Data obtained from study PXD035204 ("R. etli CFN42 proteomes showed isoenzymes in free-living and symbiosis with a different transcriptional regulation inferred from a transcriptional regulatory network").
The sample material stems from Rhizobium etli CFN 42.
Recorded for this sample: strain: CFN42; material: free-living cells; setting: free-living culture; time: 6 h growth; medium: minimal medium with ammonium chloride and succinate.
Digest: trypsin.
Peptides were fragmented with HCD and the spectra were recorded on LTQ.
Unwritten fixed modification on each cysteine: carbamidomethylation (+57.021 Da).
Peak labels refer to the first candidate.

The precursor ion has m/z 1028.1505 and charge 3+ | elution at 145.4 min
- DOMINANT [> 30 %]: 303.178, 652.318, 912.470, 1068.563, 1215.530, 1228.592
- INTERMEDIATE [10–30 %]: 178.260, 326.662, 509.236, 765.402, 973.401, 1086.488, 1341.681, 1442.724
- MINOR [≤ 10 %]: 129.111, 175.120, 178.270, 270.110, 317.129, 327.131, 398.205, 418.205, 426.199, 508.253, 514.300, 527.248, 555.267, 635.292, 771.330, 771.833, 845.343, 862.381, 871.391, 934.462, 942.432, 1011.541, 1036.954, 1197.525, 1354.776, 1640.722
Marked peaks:
175.120	y(1)+ +R
303.178	y(2)+ +Q
418.205	y(3)+ +D
555.267	y(4)+ +H
652.318	y(5)+ +P
326.662	y(5)++
765.402	y(6)+ +I
912.470	y(7)+ +F
1011.541	y(8)+ +V
1068.563	y(9)+ +G
1228.592	y(10)+ +C
1341.681	y(11)+ +L
1442.724	y(12)+ +T
934.462	y(17)++
845.343	b(8)+
973.401	b(9)+ +Q
1086.488	b(10)+ +L
1215.530	b(11)+ +E
771.330	b(15)++
1640.722	b(16)+ +V
871.391	b(17)++ +T
635.292	y(5)-NH3+
1197.525	b(11)-H2O+
862.381	b(17)-H2O++
270.110	PGD internal
317.129	CGV internal
327.131	PGDG internal
426.199	PGDGV internal
508.253	HQLE internal
527.248	PGDGVT internal
771.833	b(15)++ isotope
Candidates:
#1 TGN(+0.98)GYDVHQLEPGDGVTLCGVFIPHDQR - 85%
#2 another sequence or form - 15%
Molecular formula: C133H200N38O45S
Monoisotopic mass: 3081.4250 Da
Error: +1.5 ppm
Intensity explained: 86%
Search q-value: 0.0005
Protein match: Bifunctional enzyme IspD/IspF (ispDF, Q2K8V5)
Residues: 248-275
Measured neutral mass: 3081.430 Da